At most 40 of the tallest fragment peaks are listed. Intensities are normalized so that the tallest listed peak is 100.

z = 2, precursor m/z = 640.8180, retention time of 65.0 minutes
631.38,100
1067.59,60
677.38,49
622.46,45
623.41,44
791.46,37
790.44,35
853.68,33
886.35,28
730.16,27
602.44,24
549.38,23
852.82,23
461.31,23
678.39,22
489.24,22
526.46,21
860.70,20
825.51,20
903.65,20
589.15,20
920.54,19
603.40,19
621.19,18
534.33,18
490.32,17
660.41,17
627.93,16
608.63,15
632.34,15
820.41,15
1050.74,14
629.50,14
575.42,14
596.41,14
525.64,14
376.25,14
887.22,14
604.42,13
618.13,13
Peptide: NVFEMAQSQVK, very high, 99%
PTMs: none; Calculated mass: 1279.6231 Da; Termini: one end was not made by the enzyme; Residues the ladder does not order: N1-V2, A6-Q7, S8-K11
Peak annotations:
631.38,prec-H2O^2
1067.59,y9
791.46,y7
461.31,y4
920.54,y8
621.19,b5
534.33,y9^2
490.32,b4
660.41,y6
820.41,b7

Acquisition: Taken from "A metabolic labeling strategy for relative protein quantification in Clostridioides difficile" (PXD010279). The material is from Clostridioides difficile 630. Conditions of this sample: strain: 630Δerm; material: cells; extract: cytosolic protein fraction; medium: brain heart infusion (BHI) complex medium; time: late exponential phase; internal standard: 15N-labelled cells grown on 15N-CDCM. The digesting enzyme was trypsin. MS2 spectra: CID, acquired on LTQ Orbitrap Velos. The fragment scans are low resolution (about ±0.5 m/z).